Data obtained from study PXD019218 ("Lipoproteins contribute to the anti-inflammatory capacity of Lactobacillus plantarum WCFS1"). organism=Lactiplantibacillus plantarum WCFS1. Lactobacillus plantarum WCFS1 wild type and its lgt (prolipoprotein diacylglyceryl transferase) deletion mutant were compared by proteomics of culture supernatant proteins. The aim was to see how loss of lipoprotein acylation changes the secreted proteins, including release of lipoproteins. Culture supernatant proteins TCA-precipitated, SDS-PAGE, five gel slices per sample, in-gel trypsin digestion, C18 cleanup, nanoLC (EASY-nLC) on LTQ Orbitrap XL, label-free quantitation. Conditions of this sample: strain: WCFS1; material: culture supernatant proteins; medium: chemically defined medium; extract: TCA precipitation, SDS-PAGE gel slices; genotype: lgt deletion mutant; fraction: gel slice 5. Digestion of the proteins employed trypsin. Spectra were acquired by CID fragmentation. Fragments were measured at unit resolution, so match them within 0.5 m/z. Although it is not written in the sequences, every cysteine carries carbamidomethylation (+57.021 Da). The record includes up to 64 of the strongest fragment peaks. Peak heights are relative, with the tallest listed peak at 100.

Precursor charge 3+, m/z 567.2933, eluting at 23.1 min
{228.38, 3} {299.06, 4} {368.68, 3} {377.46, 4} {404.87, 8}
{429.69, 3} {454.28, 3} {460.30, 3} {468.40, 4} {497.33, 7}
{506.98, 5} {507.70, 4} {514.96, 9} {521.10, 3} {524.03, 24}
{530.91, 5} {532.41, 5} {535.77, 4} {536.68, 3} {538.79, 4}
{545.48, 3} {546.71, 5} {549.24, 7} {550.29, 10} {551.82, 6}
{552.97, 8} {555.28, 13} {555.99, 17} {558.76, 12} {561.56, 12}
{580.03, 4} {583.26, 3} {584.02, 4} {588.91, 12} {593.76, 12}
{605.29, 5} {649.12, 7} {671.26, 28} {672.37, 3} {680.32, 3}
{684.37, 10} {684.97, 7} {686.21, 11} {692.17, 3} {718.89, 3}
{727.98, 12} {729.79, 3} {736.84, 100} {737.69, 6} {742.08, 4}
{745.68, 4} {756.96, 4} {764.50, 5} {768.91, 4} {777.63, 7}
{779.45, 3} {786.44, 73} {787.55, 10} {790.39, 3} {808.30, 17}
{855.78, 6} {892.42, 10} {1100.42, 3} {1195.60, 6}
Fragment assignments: 736.84 = y12++ | 786.44 = y13++ | 671.26 = y5+ | 524.03 = y4+ | 808.30 = y6+ | 561.56 = precursor-H2O+++ | 727.98 = y12-H2O++ | 588.91 = b10++ | 593.76 = y9++ | 686.21 = y11++ | 892.42 = b8+ | 550.29 = y8++ | 514.96 = b9++ | 764.50 = b7+ | 790.39 = y6-H2O+ | 672.37 = y5+ iso1 | 583.26 = b6-H2O+
Candidate: KVTGQSYQHFFTTR
How sure: very strong, 99%
Modifications: none; Formula: C77H114N22O22; Calculated mass: 1698.8478 Da; Precursor error: +6.0 ppm; Share of listed intensity explained: 58%; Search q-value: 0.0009; From protein: Serine-type D-Ala-D-Ala carboxypeptidase (pbpX2, F9UPY0); Location: 221-234; Organism: Lactiplantibacillus plantarum; Observed mass: 1698.858 Da